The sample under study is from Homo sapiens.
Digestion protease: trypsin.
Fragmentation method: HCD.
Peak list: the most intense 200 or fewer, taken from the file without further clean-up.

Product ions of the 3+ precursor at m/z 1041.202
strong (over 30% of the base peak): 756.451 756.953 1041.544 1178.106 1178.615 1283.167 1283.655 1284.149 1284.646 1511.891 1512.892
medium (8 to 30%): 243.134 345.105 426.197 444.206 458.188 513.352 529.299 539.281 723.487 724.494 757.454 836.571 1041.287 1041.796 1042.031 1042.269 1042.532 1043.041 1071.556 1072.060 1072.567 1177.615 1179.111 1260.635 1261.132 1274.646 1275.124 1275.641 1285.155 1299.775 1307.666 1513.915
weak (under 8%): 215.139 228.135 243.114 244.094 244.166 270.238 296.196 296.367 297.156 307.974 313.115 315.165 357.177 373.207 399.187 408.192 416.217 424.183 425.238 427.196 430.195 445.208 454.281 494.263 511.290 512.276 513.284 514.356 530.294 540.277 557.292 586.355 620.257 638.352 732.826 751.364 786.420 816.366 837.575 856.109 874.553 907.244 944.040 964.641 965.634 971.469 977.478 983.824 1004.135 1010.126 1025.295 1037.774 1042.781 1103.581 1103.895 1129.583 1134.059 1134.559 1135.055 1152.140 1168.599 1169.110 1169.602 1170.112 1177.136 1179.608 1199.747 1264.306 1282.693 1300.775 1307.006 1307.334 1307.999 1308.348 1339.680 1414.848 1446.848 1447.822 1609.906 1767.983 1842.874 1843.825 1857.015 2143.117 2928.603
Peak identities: y4 at 513.352, y6 at 723.487, y7 at 836.571, y8 at 964.641, y11 at 1299.775, y12 at 1446.848, y13 at 1609.906, y15 at 1767.983, y19++ at 1071.556, y21++ at 1177.615, y23++ at 1283.167, y24++ at 1339.680, b2 at 243.134, b3 at 357.177, b4 at 444.206, b5 at 557.292, y21-H2O++ at 1168.599, y23-NH3++ at 1274.646, b4-H2O at 426.197, b5-H2O at 539.281, b7-NH3 at 751.364, a2 at 215.139, a4 at 416.217, a5 at 529.299, internal-NSI-H2O at 297.156, internal-NSI at 315.165, internal-PNPN[Deamidated] at 424.183, b4 M+1 at 445.208, y4 M+1 at 514.356, y6 M+1 at 724.494, y7 M+1 at 837.575, y19++ M+1 at 1072.060, y19++ M+2 at 1072.567, y21-H2O++ M+1 at 1169.110, y21-H2O++ M+2 at 1169.602, y21-H2O++ M+3 at 1170.112, y11 M+1 at 1300.775
Best match: IENSIPNPN[Deamidated]GTESGTYFTSFQLPLPRIK [98%]
Modified residues: deamidation on N9
Matched intensity: 27%
Bond coverage: 14 of 27
From protein: Zinc finger protein Rlf (RLF, Q13129)
Observed mass: 3120.584 Da
Residues the ladder does not order: I1-E2, P6-N7, P8-N9, G10-S13, G14-T15, T18-F20, P23-L24, P25-K28